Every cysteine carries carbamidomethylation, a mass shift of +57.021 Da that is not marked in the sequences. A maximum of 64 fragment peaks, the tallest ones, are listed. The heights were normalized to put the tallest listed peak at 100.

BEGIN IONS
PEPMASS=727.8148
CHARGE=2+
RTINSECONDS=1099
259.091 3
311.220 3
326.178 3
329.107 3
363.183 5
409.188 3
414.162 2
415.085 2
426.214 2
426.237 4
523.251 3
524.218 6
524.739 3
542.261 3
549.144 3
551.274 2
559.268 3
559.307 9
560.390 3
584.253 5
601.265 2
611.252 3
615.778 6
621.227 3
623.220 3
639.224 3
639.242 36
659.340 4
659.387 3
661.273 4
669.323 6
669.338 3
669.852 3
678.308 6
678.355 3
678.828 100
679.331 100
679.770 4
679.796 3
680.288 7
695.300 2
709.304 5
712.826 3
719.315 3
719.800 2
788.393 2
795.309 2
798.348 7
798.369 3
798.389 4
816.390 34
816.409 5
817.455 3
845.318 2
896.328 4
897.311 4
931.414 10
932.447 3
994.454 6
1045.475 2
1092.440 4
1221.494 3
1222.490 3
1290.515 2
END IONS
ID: KLS[Phospho]DDPCPVESK (confidence 99%)
Modified residues: phosphorylation on S3 | Monoisotopic mass: 1453.6160 Da | Mass error: -0.7 ppm | Intensity explained: 71% | Protein: Mediator of RNA polymerase II transcription subunit 14 (MED14, O60244) | Residues: 615-626 | Species: Homo sapiens
What each peak is: 363.18 -> y3, 409.19 -> b3, 426.24 -> b4-98, 524.22 -> b4, 559.31 -> y5, 611.25 -> b10(2+), 621.23 -> b5-18, 639.24 -> b5, 678.83 -> p-98(2+), 679.33 -> p-98(2+)+i, 719.32 -> p-17(2+), 798.35 -> b7-98, 798.39 -> y7-18, 816.39 -> y7, 896.33 -> b7, 931.41 -> y8, 994.45 -> b9-98, 1092.44 -> b9, 1221.49 -> b10, 1222.49 -> b10+i, 1290.52 -> b11-18

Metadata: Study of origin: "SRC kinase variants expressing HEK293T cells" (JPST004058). The sample derives from Homo sapiens. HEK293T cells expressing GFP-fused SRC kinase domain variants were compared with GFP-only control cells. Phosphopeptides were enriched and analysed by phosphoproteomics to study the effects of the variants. Sample details: strain: HEK293T; material: cell lysate; extract: TiO2 phosphopeptide enrichment. Protease: trypsin.